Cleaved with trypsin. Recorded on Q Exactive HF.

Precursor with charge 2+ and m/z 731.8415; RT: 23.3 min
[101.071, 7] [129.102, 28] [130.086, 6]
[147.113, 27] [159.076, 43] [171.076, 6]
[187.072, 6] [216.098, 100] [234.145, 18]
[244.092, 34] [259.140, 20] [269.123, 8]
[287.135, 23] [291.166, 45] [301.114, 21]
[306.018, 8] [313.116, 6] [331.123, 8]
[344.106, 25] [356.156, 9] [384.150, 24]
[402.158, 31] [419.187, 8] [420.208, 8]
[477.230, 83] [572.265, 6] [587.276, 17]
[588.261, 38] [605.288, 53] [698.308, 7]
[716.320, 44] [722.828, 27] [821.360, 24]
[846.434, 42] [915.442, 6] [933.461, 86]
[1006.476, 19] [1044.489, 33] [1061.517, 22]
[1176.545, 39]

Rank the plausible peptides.
TGGADQSLQQGEGSK, probability 99%

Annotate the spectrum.
y1 (147.113), y2 (234.145), y3 (291.166), y4 (420.208), y5 (477.230), y6 (605.288), y8 (846.434), y9 (933.461), y10 (1061.517), y11 (1176.545), b2 (159.076), b3 (216.098), b4 (287.135), b5 (402.158), y1-H2O (129.102), y1-NH3 (130.086), y6-H2O (587.276), y6-NH3 (588.261), y7-NH3 (716.320), y10-NH3 (1044.489), b4-H2O (269.123), b5-H2O (384.150), a4 (259.140), internal AD (187.072), internal DQ (244.092), internal GGAD (301.114), internal DQS-H2O (313.116), internal DQS (331.123), Imm-Q (101.071)

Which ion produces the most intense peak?
Ion: b3. m/z: 216.098. Corresponds to the first 3 residues (TGG), charge 1+.

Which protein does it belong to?
Signal recognition particle 19 kDa protein (SRP19, P09132), residues 122 to 136.

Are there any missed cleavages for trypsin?
It has none.